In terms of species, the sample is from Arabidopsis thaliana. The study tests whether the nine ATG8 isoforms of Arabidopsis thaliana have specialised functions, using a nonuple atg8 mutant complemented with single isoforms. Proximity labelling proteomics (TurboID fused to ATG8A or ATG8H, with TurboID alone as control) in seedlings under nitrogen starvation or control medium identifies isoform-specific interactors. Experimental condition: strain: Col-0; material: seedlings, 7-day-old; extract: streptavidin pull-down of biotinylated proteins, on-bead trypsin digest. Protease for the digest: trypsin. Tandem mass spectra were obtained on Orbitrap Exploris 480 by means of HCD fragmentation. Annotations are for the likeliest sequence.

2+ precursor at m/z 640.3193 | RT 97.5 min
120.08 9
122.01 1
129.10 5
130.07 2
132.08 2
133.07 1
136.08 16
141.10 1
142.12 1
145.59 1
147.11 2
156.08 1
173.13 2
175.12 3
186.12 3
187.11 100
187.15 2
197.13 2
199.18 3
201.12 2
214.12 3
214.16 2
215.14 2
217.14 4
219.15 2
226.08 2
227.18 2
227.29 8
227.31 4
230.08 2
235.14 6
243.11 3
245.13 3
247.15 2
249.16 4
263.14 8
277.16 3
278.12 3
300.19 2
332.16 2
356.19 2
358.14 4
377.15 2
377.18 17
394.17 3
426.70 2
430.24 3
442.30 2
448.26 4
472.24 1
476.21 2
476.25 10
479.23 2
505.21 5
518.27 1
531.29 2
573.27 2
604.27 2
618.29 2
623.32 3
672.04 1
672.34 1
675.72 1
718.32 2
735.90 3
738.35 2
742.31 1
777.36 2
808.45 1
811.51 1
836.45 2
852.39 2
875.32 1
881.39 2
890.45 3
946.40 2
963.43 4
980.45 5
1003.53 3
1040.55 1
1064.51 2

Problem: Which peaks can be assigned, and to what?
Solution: 187.11 y2 | 300.19 y3 | 263.14 b2 | 377.18 b3 | 476.25 b4 | 623.32 b5 | 738.35 b6 | 852.39 b7 | 980.45 b8 | 245.13 b2-H2O | 963.43 b8-NH3 | 235.14 a2 | 448.26 a4 | 186.12 internal NV-CO | 214.12 internal NV | 219.15 internal VF-CO | 230.08 internal DN | 243.11 internal NQ | 247.15 internal VF | 278.12 internal YN | 356.19 internal NQL | 358.14 internal DNQ | 476.21 internal NVFD | 505.21 internal FDNQ | 120.08 immonium F | 136.08 immonium Y

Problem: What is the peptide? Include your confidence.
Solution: VYNVFDNQLPA (very strong, 99%)

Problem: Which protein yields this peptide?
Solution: Phragmoplastin DRP1A (DRP1A, P42697), residues 360 to 370; number of other genes with the same peptide: 1.